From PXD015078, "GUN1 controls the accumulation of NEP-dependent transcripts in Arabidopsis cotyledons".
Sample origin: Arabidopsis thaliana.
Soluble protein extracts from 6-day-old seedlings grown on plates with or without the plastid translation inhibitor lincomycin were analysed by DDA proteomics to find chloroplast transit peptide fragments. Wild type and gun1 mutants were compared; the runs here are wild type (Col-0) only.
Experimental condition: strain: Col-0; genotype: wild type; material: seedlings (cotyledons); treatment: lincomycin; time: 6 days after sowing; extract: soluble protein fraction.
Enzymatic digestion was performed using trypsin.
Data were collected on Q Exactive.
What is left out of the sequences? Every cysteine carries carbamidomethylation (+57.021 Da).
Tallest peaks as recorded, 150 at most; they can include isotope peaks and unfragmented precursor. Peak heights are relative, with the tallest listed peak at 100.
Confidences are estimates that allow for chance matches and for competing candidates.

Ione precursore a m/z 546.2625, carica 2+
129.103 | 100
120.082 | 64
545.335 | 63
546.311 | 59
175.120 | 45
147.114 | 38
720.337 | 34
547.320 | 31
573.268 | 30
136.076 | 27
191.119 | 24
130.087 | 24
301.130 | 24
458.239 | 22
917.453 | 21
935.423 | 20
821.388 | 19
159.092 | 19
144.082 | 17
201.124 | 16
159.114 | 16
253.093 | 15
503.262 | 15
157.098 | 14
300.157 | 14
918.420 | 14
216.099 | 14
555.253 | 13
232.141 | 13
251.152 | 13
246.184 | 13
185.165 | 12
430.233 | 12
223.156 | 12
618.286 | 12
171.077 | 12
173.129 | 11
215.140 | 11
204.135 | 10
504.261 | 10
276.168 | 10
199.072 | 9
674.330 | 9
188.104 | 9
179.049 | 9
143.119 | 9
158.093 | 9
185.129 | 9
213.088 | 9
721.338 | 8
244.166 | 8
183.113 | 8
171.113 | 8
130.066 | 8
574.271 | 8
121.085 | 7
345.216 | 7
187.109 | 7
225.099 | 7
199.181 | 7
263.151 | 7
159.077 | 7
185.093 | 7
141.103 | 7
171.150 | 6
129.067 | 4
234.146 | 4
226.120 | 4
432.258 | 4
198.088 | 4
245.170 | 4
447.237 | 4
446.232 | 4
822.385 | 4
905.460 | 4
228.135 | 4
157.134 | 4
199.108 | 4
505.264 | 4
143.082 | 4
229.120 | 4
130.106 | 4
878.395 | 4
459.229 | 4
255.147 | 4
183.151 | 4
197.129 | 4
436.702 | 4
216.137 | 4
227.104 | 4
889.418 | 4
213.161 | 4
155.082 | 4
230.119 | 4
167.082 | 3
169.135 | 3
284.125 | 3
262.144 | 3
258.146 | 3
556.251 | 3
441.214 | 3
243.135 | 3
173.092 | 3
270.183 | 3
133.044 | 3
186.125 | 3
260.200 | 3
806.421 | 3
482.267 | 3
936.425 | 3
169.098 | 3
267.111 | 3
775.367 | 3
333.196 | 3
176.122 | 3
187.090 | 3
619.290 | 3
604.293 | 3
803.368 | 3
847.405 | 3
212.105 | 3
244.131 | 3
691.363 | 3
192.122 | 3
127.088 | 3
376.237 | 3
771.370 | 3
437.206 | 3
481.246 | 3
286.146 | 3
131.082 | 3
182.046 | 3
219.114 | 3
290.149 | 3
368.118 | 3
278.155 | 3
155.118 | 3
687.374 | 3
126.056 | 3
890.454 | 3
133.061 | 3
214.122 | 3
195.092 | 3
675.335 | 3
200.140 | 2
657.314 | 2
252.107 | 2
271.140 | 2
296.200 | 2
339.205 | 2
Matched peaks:
129.103 → a2
120.082 → immonium F
175.120 → y1
720.337 → y6
573.268 → y5
458.239 → y4
935.423 → y8
821.388 → y7
157.098 → b2
555.253 → y5-H2O
232.141 → y2
158.093 → y1-NH3
721.338 → y6 isotope
574.271 → y5 isotope
121.085 → immonium F isotope
822.385 → y7 isotope
130.106 → a2 isotope
284.125 → int(PEG)
556.251 → y5-H2O isotope
441.214 → y4-NH3
936.425 → y8 isotope
176.122 → y1 isotope
803.368 → y7-H2O
271.140 → b3
Candidates:
- GVNTFS[Formyl]PEGR (strong, 90%)
Modified residues: formylation on S6
Formula: C46H70N14O17
Calculated monoisotopic mass: 1090.5043 Da
Share of listed intensity explained: 31%
Cleavages seen: 7 of 9
Observed mass: 1090.510 Da
Order not shown by the fragments: G1-V2, P7-E8